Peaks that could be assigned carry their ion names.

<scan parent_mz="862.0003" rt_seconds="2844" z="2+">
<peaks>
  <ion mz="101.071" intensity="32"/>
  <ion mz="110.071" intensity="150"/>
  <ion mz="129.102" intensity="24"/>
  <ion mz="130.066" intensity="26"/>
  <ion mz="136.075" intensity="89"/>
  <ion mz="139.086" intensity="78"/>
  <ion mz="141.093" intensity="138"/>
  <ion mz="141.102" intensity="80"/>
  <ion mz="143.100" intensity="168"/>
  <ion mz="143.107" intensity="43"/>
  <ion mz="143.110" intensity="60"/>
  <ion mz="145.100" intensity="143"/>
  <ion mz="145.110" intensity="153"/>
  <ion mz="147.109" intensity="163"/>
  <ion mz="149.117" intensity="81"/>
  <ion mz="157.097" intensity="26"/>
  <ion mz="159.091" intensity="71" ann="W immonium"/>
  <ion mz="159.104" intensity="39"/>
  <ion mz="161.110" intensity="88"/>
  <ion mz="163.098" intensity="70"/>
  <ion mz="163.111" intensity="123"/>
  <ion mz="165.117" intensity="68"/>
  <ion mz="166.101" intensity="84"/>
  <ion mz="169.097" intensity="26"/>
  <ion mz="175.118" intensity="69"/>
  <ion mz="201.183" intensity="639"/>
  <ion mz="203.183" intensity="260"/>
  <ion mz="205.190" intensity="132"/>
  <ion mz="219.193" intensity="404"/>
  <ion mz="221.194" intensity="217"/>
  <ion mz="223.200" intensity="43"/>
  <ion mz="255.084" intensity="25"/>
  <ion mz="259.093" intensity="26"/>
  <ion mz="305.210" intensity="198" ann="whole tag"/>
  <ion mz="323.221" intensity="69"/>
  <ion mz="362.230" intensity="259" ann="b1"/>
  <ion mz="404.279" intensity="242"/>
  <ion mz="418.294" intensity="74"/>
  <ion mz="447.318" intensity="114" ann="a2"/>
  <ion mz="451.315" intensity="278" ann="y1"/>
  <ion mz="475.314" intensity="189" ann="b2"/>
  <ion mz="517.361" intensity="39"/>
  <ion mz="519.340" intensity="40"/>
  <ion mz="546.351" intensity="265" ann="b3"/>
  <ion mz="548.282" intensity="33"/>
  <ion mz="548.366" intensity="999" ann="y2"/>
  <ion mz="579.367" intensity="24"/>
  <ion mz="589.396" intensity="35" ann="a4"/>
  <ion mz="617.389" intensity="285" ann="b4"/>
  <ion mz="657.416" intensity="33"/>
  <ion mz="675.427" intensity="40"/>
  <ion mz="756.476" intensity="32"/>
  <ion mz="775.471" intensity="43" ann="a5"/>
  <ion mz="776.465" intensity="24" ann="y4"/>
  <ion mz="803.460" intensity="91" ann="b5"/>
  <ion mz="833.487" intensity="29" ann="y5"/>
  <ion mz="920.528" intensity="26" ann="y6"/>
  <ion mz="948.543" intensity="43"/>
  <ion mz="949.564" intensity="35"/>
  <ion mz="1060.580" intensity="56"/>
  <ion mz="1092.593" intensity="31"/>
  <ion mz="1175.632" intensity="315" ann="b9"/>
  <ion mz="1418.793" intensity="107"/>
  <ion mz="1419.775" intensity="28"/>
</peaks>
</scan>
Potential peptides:
* (itraq8)-GLAAWSGLDPK(itraq8) (99%)
Mods: an iTRAQ 8-plex tag on the N-terminus and an iTRAQ 8-plex tag on K11
Calculated mass: 1721.9926 Da
Bonds covered: 9 of 10
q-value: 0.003
Neutral mass: 1721.986 Da
Order not shown by the fragments: L8-D9

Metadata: Taxon: Prorocentrum donghaiense. Sample conditions: material: cells; medium: K medium in filtered seawater (30 psu); itraq mix: 19, 22, 25 and 28 °C, two biological replicates each. The peptides result from digestion with trypsin. These are HCD spectra acquired on Q Exactive.